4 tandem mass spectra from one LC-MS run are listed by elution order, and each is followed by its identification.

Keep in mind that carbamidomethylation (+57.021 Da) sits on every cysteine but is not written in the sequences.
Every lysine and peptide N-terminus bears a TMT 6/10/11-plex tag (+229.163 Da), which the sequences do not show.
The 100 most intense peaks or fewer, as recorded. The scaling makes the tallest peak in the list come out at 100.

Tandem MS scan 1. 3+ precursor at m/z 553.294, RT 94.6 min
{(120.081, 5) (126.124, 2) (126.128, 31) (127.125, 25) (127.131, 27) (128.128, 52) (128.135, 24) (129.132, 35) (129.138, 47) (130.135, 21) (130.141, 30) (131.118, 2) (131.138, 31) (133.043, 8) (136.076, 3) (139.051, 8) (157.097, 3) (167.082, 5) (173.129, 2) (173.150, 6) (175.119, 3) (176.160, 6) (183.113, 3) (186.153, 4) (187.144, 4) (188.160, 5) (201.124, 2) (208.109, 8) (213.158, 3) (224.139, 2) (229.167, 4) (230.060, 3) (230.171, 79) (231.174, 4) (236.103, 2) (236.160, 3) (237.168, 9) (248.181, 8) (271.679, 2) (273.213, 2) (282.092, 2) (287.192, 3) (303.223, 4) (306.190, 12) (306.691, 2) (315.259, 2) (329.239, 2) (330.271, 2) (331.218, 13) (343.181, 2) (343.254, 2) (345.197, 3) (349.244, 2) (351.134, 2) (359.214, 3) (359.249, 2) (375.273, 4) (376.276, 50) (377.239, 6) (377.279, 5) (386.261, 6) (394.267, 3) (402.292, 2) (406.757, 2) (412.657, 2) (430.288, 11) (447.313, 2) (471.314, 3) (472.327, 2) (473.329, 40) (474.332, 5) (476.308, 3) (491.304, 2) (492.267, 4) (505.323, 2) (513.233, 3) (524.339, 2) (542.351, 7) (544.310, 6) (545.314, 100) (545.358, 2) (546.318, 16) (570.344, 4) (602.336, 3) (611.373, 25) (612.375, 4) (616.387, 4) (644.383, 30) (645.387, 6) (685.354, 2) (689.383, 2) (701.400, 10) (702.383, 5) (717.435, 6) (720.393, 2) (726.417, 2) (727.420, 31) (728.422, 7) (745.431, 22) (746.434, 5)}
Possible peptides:
1. TVDVTICS(ph)PK	near certain, 99%
Elemental formula: C63[13C]8H123N14[15N]2O24PS; From protein: Protocadherin-19 (Pcdh19, Q80TF3); Residues the ladder does not order: I6-S8
Peak identities:
b3: 545.314
intact tag: 230.171
reporter ion: 128.128
y1: 376.276
reporter ion: 129.138
y2: 473.329
reporter ion: 129.132
reporter ion: 126.128
reporter ion: 131.138
b5-H2O: 727.420
b4: 644.383
reporter ion: 130.141
reporter ion: 127.131
reporter ion: 127.125
reporter ion: 128.135
b5: 745.431
reporter ion: 130.135
b3 isotope: 546.318
b1: 331.218
b2: 430.288
y2++: 237.168
C(cam) immonium: 133.043
b5-H2O isotope: 728.422
y3-H3PO4: 542.351
a5: 717.435
b4 isotope: 645.387
y2 isotope: 474.332
b5 isotope: 746.434
y1 isotope: 377.279
y4-H3PO4: 702.383
a1: 303.223
intact tag isotope: 231.174
a4: 616.387
int VT-H2O: 183.113
a2: 402.292
reporter ion: 126.124
y1-NH3: 359.249
int VT: 201.124
y3-H3PO4++: 271.679
int VT-CO: 173.129

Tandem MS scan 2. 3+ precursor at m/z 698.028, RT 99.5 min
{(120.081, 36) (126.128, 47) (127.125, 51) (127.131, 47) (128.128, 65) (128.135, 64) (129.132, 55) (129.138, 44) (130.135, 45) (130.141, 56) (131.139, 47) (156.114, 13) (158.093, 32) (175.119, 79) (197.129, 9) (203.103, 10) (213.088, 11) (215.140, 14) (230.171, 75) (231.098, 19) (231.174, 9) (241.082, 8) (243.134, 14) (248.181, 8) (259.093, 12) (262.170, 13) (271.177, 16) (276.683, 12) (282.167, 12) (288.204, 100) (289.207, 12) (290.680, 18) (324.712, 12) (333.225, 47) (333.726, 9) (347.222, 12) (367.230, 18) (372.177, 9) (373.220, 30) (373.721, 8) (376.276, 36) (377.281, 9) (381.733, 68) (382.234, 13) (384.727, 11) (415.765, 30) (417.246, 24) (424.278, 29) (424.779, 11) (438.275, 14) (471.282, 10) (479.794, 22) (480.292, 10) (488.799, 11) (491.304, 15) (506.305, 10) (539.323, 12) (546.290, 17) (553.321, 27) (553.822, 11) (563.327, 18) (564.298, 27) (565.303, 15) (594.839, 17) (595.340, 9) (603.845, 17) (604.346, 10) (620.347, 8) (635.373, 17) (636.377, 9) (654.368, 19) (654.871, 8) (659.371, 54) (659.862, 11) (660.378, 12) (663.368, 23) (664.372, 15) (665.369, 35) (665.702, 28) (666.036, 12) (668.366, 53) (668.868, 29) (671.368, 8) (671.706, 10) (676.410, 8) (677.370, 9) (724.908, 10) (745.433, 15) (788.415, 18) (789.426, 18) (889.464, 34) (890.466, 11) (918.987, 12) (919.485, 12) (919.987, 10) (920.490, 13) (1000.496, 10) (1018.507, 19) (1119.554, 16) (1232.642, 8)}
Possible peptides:
1. HRGLS(ph)LTETELEELR	near certain, 98%
Elemental formula: C83[13C]4H148N24[15N]O32P; From protein: Coiled-coil domain-containing protein 136 (Ccdc136, Q3TVA9); Residues the ladder does not order: none
Peak identities:
y2: 288.204
y1: 175.119
intact tag: 230.171
b5-H3PO4++: 381.733
reporter ion: 128.128
reporter ion: 128.135
reporter ion: 130.141
reporter ion: 129.132
y5: 659.371
b10-H3PO4++: 668.366
reporter ion: 127.125
reporter ion: 131.139
reporter ion: 127.131
reporter ion: 126.128
reporter ion: 130.135
reporter ion: 129.138
prec-H3PO4+++: 665.369
y7: 889.464
y1-NH3: 158.093
b10-H3PO4++ isotope: 668.868
prec-H3PO4+++ isotope: 665.702
b8-H3PO4++: 553.321
y3: 417.246
int TE: 231.098
y8: 1018.507
y6: 788.415
b3++: 290.680
b1: 367.230
b3-NH3: 563.327
y4: 546.290
b9-H3PO4++: 603.845
y2-NH3: 271.177
y9: 1119.554
int EL: 243.134
b6-H3PO4++: 438.275
int LT: 215.140
b2++: 262.170
b5-H3PO4++ isotope: 382.234
prec-H3PO4+++ 2nd isotope: 666.036
y2 isotope: 289.207
y5 isotope: 660.378
int EE: 259.093
b4++: 347.222
b3-NH3++: 282.167
int TE-H2O: 213.088
b8-H3PO4++ isotope: 553.822
b7-H3PO4++: 488.799
y7 isotope: 890.466
b2-NH3: 506.305
b11-H3PO4++: 724.908
b9-H3PO4++ isotope: 604.346
int TE-CO: 203.103
y8-H2O: 1000.496
int ELE: 372.177
intact tag isotope: 231.174
int LT-H2O: 197.129
int EE-H2O: 241.082
b4-NH3: 676.410
y10: 1232.642

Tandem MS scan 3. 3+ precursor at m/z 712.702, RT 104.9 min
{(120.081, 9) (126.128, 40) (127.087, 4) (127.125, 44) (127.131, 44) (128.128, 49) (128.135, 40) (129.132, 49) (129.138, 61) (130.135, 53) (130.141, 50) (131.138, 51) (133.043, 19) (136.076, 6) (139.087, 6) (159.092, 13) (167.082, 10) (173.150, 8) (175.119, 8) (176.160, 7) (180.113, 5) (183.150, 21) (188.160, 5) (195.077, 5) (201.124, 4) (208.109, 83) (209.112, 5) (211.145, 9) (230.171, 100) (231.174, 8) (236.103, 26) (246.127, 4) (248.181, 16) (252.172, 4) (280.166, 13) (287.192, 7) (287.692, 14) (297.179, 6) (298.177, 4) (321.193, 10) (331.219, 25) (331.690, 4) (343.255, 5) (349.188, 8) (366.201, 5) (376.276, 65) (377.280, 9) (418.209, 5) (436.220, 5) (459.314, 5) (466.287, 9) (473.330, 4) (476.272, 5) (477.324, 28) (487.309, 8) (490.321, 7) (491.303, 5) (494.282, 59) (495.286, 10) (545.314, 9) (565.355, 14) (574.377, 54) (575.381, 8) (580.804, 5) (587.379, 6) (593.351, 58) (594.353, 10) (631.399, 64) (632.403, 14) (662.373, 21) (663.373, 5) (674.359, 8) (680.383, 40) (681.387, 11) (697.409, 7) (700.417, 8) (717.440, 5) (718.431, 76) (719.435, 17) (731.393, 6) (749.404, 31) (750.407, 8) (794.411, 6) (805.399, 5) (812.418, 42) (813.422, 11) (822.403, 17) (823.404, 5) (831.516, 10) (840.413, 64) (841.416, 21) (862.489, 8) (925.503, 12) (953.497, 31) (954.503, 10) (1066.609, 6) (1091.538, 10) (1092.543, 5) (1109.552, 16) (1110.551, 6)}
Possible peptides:
1. SIDEMNNAWENLNK	very likely, 90%
Elemental formula: C86[13C]8H148N22[15N]2O30S; From protein: Microtubule-actin cross-linking factor 1, isoforms 6/7 (Macf1, Q69ZZ9); Residues the ladder does not order: S1-D3, N6-E10, N11-L12
Peak identities:
intact tag: 230.171
y1: 376.276
reporter ion: 129.138
reporter ion: 130.135
reporter ion: 131.138
reporter ion: 130.141
reporter ion: 128.128
reporter ion: 129.132
reporter ion: 127.131
reporter ion: 127.125
reporter ion: 126.128
reporter ion: 128.135
W immonium: 159.092
y1 isotope: 377.280
b3: 545.314
b4: 674.359
y4-NH3: 700.417
intact tag isotope: 231.174
y2: 490.321
y4: 717.440
b5: 805.399

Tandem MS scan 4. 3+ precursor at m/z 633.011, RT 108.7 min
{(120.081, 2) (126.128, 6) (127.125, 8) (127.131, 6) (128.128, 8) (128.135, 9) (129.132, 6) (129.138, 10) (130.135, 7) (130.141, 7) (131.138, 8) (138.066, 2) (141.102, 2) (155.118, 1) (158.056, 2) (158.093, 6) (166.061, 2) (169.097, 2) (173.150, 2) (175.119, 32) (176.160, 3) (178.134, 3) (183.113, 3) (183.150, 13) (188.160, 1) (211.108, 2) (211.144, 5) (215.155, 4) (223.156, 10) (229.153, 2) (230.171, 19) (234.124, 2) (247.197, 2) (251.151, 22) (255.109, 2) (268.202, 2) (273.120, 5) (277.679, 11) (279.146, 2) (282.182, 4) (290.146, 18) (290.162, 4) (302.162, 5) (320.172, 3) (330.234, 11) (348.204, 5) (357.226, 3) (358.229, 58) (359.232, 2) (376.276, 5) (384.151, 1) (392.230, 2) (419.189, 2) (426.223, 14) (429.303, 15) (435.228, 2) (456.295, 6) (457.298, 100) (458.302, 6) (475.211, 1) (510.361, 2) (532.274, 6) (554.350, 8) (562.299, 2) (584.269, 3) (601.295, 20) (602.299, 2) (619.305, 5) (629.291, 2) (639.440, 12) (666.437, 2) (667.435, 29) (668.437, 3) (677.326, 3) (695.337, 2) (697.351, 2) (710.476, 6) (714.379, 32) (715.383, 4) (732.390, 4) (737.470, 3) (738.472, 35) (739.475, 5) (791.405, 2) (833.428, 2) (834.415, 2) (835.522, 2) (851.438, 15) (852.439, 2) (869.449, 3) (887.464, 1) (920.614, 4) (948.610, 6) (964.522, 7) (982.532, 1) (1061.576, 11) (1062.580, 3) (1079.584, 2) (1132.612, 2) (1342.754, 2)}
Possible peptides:
1. QVPIAPLHLS(ph)LEDR	near certain, 99%
Elemental formula: C79[13C]4H139N21[15N]O26P; Residues the ladder does not order: H8-S10
Peak identities:
b2: 457.298
b1: 358.229
b5: 738.472
y1: 175.119
y6-H3PO4: 714.379
b4: 667.435
int LH: 251.151
y5-H3PO4: 601.295
intact tag: 230.171
y2: 290.146
a2: 429.303
y7-H3PO4: 851.438
y7-H3PO4++: 426.223
int PI-CO: 183.150
a4: 639.440
y9-H3PO4: 1061.576
a1: 330.234
reporter ion: 129.138
int LH-CO: 223.156
reporter ion: 128.135
reporter ion: 131.138
reporter ion: 128.128
reporter ion: 127.125
b3: 554.350
reporter ion: 130.141
reporter ion: 130.135
y8-H3PO4: 964.522
reporter ion: 127.131
reporter ion: 129.132
b2 isotope: 458.302
y4: 532.274
b7: 948.610
y1-NH3: 158.093
a5: 710.476
reporter ion: 126.128
y2-NH3: 273.120
int PI: 211.144
b5 isotope: 739.475
int PLH: 348.204
y6-H3PO4 isotope: 715.383
a7: 920.614
int PIA: 282.182
b4 isotope: 668.437
y9-H3PO4 isotope: 1062.580
int AP: 169.097
b1 isotope: 359.232
y5-H3PO4 isotope: 602.299
y3: 419.189
y7-H3PO4 isotope: 852.439
b6: 835.522
y10-H3PO4: 1132.612
int AP-CO: 141.102
y12-H3PO4: 1342.754
y7++: 475.211

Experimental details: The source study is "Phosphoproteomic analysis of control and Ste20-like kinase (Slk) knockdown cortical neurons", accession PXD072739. The sample comes from Mus musculus. Neurons lysed in SDS buffer with phosphatase inhibitors, lyophilized, trypsin digested, TMT10plex labelled, pooled, phosphopeptide enriched, fractionated by hydrophilic ion chromatography, analysed by nano LC-MS/MS on a Q Exactive. Sample conditions: material: cultured cortical neurons; time: 14-15 days in vitro; medium: Basal Medium Eagle with B-27, FBS, glucose, L-glutamine; extract: phosphopeptide enrichment; mixed conditions: control vector (channels 126-128C) and Slk knockdown shRNA (channels 129N-131). enzyme=trypsin. The measurements used Q Exactive as the mass spectrometer and HCD for fragmentation.